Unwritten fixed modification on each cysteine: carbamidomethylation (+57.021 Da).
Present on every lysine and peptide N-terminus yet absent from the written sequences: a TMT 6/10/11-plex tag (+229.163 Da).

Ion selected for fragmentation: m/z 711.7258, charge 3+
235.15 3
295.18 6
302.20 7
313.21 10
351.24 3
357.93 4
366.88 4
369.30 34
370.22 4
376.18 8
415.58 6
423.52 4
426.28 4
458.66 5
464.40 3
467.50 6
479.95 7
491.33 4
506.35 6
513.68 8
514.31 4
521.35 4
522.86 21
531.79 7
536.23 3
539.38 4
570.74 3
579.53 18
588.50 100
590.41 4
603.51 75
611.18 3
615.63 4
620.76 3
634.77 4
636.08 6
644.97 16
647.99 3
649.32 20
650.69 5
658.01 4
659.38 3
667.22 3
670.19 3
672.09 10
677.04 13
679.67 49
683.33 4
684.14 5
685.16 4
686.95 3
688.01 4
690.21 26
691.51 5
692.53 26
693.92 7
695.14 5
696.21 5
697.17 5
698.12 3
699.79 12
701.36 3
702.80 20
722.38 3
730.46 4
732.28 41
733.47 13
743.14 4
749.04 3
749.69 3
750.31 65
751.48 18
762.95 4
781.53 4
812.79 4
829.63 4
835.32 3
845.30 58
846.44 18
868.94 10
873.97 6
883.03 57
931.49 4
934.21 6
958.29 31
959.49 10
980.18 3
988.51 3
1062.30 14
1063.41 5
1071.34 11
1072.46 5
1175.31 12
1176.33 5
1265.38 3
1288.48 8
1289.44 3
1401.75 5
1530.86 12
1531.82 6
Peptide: SFGQTPSQLLIEPHPPR, probability 0.99
Matched intensity: 65%
Cleavages seen: 12 of 16
Peaks accounted for:
369.30  y3
603.51  y5
732.28  y6
845.30  y7
958.29  y8
1071.34  y9
536.23  y9^2
835.32  y15^2
521.35  b3
649.32  b4
750.31  b5
1062.30  b8
1175.31  b9
588.50  b9^2
1288.48  b10
644.97  b10^2
1401.75  b11
701.36  b11^2
1530.86  b12
883.03  b14^2
931.49  b15^2
980.18  b16^2
522.86  b8-H2O^2
579.53  b9-H2O^2
692.53  y12^2 or b11-H2O^2
370.22  y3+i
733.47  y6+i
751.48  b5+i
846.44  y7+i
959.49  y8+i
1063.41  b8+i
1072.46  y9+i
1176.33  b9+i
1289.44  b10+i
1531.82  b12+i

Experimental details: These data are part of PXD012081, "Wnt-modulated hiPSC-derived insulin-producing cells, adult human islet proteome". Organism: Homo sapiens. Recorded for this sample: run type: fraction series; material: hiPSC-derived pancreatic endocrine cells and adult pancreatic islets (mixed in TMT pool); extract: basic pH reversed-phase peptide fraction. For digestion, trypsin was used. Run on Orbitrap Fusion, fragmented with CID. Fragments were measured at unit resolution, so match them within 0.5 m/z.